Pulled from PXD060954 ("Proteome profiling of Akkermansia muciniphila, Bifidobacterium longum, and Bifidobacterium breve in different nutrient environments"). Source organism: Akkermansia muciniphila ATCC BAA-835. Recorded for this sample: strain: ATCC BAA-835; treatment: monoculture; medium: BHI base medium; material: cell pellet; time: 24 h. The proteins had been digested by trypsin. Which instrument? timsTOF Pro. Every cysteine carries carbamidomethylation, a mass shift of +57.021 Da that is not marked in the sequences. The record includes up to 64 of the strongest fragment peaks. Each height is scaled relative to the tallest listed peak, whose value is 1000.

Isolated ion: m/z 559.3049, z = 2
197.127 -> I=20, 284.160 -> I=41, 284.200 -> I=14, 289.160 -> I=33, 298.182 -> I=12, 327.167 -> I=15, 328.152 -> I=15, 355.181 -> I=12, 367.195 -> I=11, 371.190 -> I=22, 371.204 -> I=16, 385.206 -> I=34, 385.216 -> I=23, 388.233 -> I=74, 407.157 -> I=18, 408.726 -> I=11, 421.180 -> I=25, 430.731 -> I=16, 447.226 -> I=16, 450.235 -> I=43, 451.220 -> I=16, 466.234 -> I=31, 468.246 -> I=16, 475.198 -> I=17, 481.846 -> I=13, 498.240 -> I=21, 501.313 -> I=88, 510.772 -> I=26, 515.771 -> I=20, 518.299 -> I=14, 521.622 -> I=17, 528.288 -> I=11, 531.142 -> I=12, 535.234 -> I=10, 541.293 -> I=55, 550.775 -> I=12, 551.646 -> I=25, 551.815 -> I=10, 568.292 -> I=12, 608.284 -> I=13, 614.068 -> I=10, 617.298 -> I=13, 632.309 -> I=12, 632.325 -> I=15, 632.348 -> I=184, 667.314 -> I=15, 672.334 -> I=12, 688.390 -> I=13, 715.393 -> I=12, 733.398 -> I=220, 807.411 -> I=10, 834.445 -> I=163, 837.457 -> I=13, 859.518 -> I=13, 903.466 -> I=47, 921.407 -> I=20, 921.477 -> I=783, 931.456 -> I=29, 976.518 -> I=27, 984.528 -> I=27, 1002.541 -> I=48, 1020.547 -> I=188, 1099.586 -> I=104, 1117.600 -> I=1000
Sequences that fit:
1) PVSTTMLVNR (99%)
Mods: none
Chemical formula: C47H84N14O15S
Mass error: -0.8 ppm
Share of listed intensity explained: 78%
Protein: Cytidyltransferase-related domain protein (Amuc_1591, B2ULM4)
Protein positions: 128-137
Species: Akkermansia muciniphila
Precursor neutral mass: 1116.595 Da
Specificity: one end was not made by the enzyme
Stretches of unproven order: N9-R10
Interpreted peaks: 197.13 = b2, 284.16 = b3, 289.16 = y2, 367.20 = b4-H2O, 371.20 = y3-NH3, 385.21 = b4, 388.23 = y3, 408.73 = y7-H2O^2+, 447.23 = int(TTML), 468.25 = b5-H2O, 501.31 = y4, 510.77 = y9^2+, 617.30 = b6, 632.35 = y5, 715.39 = y6-H2O, 733.40 = y6, 834.45 = y7, 903.47 = y8-H2O, 921.48 = y8, 1002.54 = y9-H2O, 1020.55 = y9, 1117.60 = precursor